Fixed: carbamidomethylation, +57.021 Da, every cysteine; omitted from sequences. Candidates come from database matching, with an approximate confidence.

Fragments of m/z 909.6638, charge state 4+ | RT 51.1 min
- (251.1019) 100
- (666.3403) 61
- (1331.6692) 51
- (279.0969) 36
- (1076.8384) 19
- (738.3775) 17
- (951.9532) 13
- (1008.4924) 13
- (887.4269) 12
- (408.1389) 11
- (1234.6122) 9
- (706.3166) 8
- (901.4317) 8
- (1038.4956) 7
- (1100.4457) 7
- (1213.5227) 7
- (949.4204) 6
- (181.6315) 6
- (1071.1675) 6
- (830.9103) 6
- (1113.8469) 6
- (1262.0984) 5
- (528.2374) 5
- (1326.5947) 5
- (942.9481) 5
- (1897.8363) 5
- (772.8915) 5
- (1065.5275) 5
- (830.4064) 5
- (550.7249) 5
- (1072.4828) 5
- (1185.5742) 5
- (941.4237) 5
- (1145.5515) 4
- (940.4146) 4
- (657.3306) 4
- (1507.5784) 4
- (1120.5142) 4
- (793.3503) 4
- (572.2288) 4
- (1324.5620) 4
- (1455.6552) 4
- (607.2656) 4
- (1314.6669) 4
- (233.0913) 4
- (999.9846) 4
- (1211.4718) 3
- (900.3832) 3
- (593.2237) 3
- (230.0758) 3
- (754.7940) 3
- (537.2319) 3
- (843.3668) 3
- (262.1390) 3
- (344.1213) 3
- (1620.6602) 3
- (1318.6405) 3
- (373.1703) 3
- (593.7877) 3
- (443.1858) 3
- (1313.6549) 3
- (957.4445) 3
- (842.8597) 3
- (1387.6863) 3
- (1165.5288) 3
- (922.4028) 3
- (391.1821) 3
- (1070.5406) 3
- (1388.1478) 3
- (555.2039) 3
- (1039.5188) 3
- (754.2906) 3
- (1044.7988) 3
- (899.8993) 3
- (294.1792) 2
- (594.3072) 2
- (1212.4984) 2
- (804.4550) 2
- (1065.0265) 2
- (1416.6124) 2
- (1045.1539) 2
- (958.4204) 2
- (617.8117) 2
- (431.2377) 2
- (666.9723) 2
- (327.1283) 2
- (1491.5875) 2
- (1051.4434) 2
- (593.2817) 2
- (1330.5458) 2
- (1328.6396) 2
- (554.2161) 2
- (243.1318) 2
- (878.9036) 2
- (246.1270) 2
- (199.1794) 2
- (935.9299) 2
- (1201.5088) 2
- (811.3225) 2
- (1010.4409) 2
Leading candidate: DYEPNDEHLSFCIIENDNVPPVHYPIHEDK
Match confidence: very high, 99%
Other candidates: none close
Chemical formula: C161H231N41O54S
Precursor mass error: -1.4 ppm
Explained intensity: 71%
Bonds covered: 18 of 29
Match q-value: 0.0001
Protein: Ceramide synthase subunit LIP1 (LIP1, Q03579)
Protein positions: 91-120
Organism: Saccharomyces cerevisiae
Stretches of unproven order: D1-Y2, P4-H8, S10-C12, N18-V19, P21-V22, P25-I26, D29-K30
What each peak is:
- 230.0758: int ND
- 243.1318: int IE
- 251.1019: a2
- 262.1390: y2
- 279.0969: b2
- 294.1792: int VPP
- 327.1283: int PND
- 344.1213: int NDN
- 373.1703: y3-H2O
- 391.1821: y3
- 408.1389: b3
- 431.2377: int PPVH
- 443.1858: int NDNV
- 528.2374: y4
- 617.8117: y10^2
- 657.3306: y11-H2O^2
- 666.3403: y11^2
- 706.3166: int PNDEHL
- 738.3775: y6
- 754.2906: b12^2
- 754.7940: b12^2 isotope
- 772.8915: y13^2
- 830.4064: y14^2
- 830.9103: y14^2 isotope
- 887.4269: y15^2
- 901.4317: y7
- 942.9481: y16-H2O^2
- 951.9532: y16^2
- 999.9846: y17-NH3^2
- 1008.4924: y17^2
- 1038.4956: y8
- 1065.0265: y18^2
- 1065.5275: y18^2 isotope
- 1076.8384: y27^3
- 1201.5088: b20^2
- 1234.6122: y10
- 1262.0984: y21^2
- 1313.6549: y11-H2O
- 1314.6669: y11-H2O isotope
- 1318.6405: y22^2
- 1331.6692: y11
- 1507.5784: b12
- 1620.6602: b13

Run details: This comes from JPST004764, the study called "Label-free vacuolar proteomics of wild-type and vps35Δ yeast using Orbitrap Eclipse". The specimen is from Saccharomyces cerevisiae. The enzyme used for digestion was trypsin. Acquisition: HCD on Orbitrap Eclipse.